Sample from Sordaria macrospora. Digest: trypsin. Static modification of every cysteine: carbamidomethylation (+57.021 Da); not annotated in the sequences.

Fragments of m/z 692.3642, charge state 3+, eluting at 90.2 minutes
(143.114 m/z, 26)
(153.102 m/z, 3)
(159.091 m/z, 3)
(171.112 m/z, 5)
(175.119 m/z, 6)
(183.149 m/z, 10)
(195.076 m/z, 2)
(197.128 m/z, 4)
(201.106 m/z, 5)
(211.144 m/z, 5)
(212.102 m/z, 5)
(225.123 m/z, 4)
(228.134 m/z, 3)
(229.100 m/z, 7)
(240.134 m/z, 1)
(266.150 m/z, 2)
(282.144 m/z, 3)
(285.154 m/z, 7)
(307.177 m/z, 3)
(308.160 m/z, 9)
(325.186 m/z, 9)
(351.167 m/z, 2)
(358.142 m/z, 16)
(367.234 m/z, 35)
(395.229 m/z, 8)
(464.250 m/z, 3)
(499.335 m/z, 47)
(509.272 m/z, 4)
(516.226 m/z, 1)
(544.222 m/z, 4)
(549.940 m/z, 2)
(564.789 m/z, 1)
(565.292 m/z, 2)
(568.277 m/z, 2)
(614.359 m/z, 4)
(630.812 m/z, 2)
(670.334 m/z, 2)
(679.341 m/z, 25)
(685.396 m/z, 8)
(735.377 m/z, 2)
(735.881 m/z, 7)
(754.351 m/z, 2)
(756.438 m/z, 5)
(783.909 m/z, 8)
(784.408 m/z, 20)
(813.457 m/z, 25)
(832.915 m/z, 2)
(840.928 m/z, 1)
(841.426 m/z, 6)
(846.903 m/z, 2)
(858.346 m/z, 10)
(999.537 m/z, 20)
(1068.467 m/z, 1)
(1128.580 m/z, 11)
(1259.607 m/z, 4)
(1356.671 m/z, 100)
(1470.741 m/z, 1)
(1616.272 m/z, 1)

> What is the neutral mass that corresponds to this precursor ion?
Taking the proton mass 1.00728 off the m/z and then multiplying by 3 gives 2074.071 Da.

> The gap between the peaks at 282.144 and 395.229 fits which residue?
That is a gap of 113.085, so it matches leucine or isoleucine (L/I) (residue mass 113.084).

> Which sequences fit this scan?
{"[Gln->pyro-Glu]-QIGINPLPMEWGAADPVKR": 0.99}

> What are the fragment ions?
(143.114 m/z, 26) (unassigned)
(153.102 m/z, 3) (unassigned)
(159.091 m/z, 3) (immonium W)
(171.112 m/z, 5) (int. IG)
(175.119 m/z, 6) (y1)
(183.149 m/z, 10) (int. PL-CO)
(195.076 m/z, 2) (unassigned)
(197.128 m/z, 4) (a2)
(201.106 m/z, 5) (int. PM-CO)
(211.144 m/z, 5) (int. PL)
(212.102 m/z, 5) (int. NP)
(225.123 m/z, 4) (b2)
(228.134 m/z, 3) (int. IN)
(229.100 m/z, 7) (int. PM)
(240.134 m/z, 1) (unassigned)
(266.150 m/z, 2) (unassigned)
(282.144 m/z, 3) (b3)
(285.154 m/z, 7) (int. GIN)
(307.177 m/z, 3) (unassigned)
(308.160 m/z, 9) (unassigned)
(325.186 m/z, 9) (int. INP)
(351.167 m/z, 2) (unassigned)
(358.142 m/z, 16) (int. PME)
(367.234 m/z, 35) (a4)
(395.229 m/z, 8) (b4)
(464.250 m/z, 3) (unassigned)
(499.335 m/z, 47) (y4)
(509.272 m/z, 4) (b5)
(516.226 m/z, 1) (unassigned)
(544.222 m/z, 4) (int. PMEW)
(549.940 m/z, 2) (unassigned)
(564.789 m/z, 1) (y10++)
(565.292 m/z, 2) (unassigned)
(568.277 m/z, 2) (int. PLPME)
(614.359 m/z, 4) (y5)
(630.812 m/z, 2) (unassigned)
(670.334 m/z, 2) (y12-NH3++)
(679.341 m/z, 25) (unassigned)
(685.396 m/z, 8) (y6)
(735.377 m/z, 2) (y13++)
(735.881 m/z, 7) (unassigned)
(754.351 m/z, 2) (unassigned)
(756.438 m/z, 5) (y7)
(783.909 m/z, 8) (y14++)
(784.408 m/z, 20) (unassigned)
(813.457 m/z, 25) (y8)
(832.915 m/z, 2) (unassigned)
(840.928 m/z, 1) (y15++)
(841.426 m/z, 6) (unassigned)
(846.903 m/z, 2) (unassigned)
(858.346 m/z, 10) (unassigned)
(999.537 m/z, 20) (y9)
(1068.467 m/z, 1) (unassigned)
(1128.580 m/z, 11) (y10)
(1259.607 m/z, 4) (y11)
(1356.671 m/z, 100) (y12)
(1470.741 m/z, 1) (unassigned)
(1616.272 m/z, 1) (unassigned)

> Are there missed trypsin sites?
1, on the C-terminal side of K18.